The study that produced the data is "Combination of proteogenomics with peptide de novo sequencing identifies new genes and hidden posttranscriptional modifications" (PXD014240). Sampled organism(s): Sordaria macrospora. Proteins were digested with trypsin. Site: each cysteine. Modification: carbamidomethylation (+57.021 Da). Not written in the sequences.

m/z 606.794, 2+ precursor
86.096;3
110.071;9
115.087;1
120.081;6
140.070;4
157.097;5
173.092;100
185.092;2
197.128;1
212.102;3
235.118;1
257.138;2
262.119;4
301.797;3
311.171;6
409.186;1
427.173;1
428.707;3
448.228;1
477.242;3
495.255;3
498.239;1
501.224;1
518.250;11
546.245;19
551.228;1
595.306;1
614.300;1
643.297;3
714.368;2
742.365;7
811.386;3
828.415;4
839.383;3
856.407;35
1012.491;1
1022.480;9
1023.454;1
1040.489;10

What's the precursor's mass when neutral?
Using (m/z − 1.00728) × 2, the mass is 1211.573 Da.

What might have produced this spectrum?
FNFHPVNPSPG [99%]

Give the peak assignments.
110.071 is Imm-H, 120.081 is Imm-F, 157.097 is int(PS-CO), 173.092 is y2, 185.092 is int(PS), 197.128 is int(PV), 212.102 is int(NP), 235.118 is int(HP), 262.119 is b2, 311.171 is int(PVN), 409.186 is b3, 428.707 is b7++, 448.228 is int(HPVN), 495.255 is int(PVNPS), 518.250 is a4, 546.245 is b4, 643.297 is b5, 714.368 is a6, 742.365 is b6, 828.415 is a7, 839.383 is b7-NH3, 856.407 is b7, 1012.491 is a9, 1022.480 is b9-H2O, 1040.489 is b9